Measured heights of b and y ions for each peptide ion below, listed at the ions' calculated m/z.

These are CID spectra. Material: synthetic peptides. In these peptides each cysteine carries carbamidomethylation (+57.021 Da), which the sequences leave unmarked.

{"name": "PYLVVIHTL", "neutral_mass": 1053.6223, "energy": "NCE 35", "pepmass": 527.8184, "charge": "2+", "mass_to_charge": [233.1496, 261.1234, 370.2085, 374.2074, 397.7604, 411.7473, 462.2711, 473.2758, 479.2920, 483.2926, 572.3442, 582.3610, 681.4294, 685.4283, 794.5134, 822.4872, 923.5349, 957.5768], "relInt": [690, 700, 350, 600, 30, 190, 540, 390, 10, 340, 340, 510, 750, 310, 1000, 170, 20, 110], "label": ["y2", "b2", "y3", "b3", "y7^2", "b7^2", "b8^2", "b4", "y8^2", "y4", "b5", "y5", "y6", "b6", "y7", "b7", "b8", "y8"]}

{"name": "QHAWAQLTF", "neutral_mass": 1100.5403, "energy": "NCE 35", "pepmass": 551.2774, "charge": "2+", "mass_to_charge": [166.0863, 267.1339, 337.1619, 361.6721, 380.2180, 418.2141, 468.7379, 487.2481, 508.2766, 523.2412, 579.3137, 594.2783, 722.3369, 765.3930, 835.4210, 836.4301, 936.4686], "relInt": [130, 210, 20, 20, 90, 100, 1000, 40, 80, 230, 40, 50, 150, 20, 260, 120, 450], "label": ["y1", "y2", "b3", "b6^2", "y3", "b7^2", "b8^2", "y8^2", "y4", "b4", "y5", "b5", "b6", "y6", "b7", "y7", "b8"]}

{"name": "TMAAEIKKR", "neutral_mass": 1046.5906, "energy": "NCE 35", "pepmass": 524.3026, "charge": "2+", "mass_to_charge": [175.1190, 233.0954, 272.7001, 303.2139, 304.1326, 373.1993, 375.1697, 408.2585, 431.3089, 437.2468, 473.7787, 504.2122, 544.3929, 617.2963, 673.4355, 744.4727, 745.3913, 815.5098, 873.4863], "relInt": [311, 189, 54, 149, 149, 216, 41, 1000, 243, 27, 284, 189, 297, 54, 324, 622, 149, 905, 189], "label": ["y1", "b2", "y4^2", "y2", "b3", "b7^2", "b4", "y7^2", "y3", "b8^2", "y8^2", "b5", "y4", "b6", "y5", "y6", "b7", "y7", "b8"]}

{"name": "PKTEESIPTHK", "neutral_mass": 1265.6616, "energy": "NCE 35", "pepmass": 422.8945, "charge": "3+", "mass_to_charge": [147.1128, 226.1550, 241.6397, 284.1717, 293.1476, 298.1818, 327.2027, 336.6636, 341.6978, 385.2194, 393.2056, 406.2191, 456.2453, 482.2722, 521.2642, 560.7853, 585.2878, 595.3562, 672.3199, 682.3882, 785.4039], "relInt": [10, 30, 210, 30, 20, 20, 50, 50, 40, 50, 290, 20, 30, 1000, 60, 50, 130, 20, 120, 20, 120], "label": ["y1", "b2", "y4^2", "y2", "b5^2", "y5^2", "b3", "b6^2", "y6^2", "y3", "b7^2", "y7^2", "b4", "y4", "y9^2", "b10^2", "b5", "y5", "b6", "y6", "b7"]}

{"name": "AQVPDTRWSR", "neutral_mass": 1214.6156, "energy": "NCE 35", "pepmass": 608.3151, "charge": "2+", "mass_to_charge": [175.1190, 200.1030, 262.1510, 299.1714, 353.1932, 410.7067, 448.2303, 459.2330, 508.7672, 511.2511, 521.2593, 572.7965, 705.3791, 768.3999, 820.4060, 917.4588, 954.4792, 1016.5272, 1041.5112], "relInt": [30, 280, 40, 200, 1000, 20, 170, 410, 190, 60, 20, 50, 480, 70, 30, 220, 30, 20, 110], "label": ["y1", "b2", "y2", "b3", "y5^2", "y6^2", "y3", "y7^2", "y8^2", "b5", "b9^2", "y9^2", "y5", "b7", "y6", "y7", "b8", "y8", "b9"]}

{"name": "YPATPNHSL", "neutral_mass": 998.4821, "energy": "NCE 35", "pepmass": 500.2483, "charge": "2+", "mass_to_charge": [219.1339, 261.1234, 284.1479, 332.1605, 356.1928, 391.1850, 418.7167, 433.2082, 434.7010, 470.2358, 567.2885, 644.3038, 668.3362, 739.3734, 781.3628, 836.4261], "relInt": [506, 266, 38, 152, 51, 405, 1000, 266, 443, 25, 570, 316, 266, 468, 139, 101], "label": ["y2", "b2", "y5^2", "b3", "y3", "b7^2", "y8^2", "b4", "b8^2", "y4", "y5", "b6", "y6", "y7", "b7", "y8"]}